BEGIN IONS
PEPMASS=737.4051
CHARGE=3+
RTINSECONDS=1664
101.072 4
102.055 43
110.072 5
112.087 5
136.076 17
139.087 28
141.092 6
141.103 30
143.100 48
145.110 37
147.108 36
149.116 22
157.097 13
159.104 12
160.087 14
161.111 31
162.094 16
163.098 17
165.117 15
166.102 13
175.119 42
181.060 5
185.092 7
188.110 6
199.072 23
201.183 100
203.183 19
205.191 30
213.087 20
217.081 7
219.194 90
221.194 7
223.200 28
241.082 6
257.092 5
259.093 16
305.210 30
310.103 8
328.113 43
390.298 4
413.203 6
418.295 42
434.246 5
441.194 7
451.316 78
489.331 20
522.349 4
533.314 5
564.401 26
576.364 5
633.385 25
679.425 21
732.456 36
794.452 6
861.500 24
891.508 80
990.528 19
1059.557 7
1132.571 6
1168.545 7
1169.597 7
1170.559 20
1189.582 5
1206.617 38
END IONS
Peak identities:
102.055 → Imm-E
305.210 → whole tag
328.113 → internal-PDD
390.298 → a1+
418.295 → b1+
441.194 → internal-IPDD
451.316 → y1+
489.331 → b2+
564.401 → y2+
576.364 → b3+
633.385 → b4+
679.425 → y3+
732.456 → b5+
794.452 → y4+
861.500 → b6+
891.508 → y5+
990.528 → b7+
1059.557 → b8-H2O+
1206.617 → b9+
Ranking:
* [iTRAQ8plex]-LASGVEESEIPDDIK[iTRAQ8plex], probability 99%
Modifications: an iTRAQ 8-plex tag on the N-terminus and an iTRAQ 8-plex tag on K15
Molecular formula: C82[13C]14H160N22[15N]2O34
Bonds covered: 13 of 14
Residues the ladder does not order: S8-E9

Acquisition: The sample was obtained from Acanthochromis polyacanthus. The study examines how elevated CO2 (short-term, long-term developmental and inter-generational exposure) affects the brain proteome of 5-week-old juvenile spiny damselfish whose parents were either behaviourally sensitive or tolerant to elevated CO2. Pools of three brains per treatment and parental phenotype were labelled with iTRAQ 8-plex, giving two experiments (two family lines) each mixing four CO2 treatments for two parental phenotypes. Sample conditions: material: whole brain; time: juvenile, 5 weeks old; extract: protein, tryptic peptides, SCX fractionated; mixed channels: control and elevated CO2 (short-term, long-term, inter-generational) for sensitive and tolerant parental phenotypes. Peptides were generated by digestion with trypsin. Measurements were performed with Q Exactive HF as the instrument.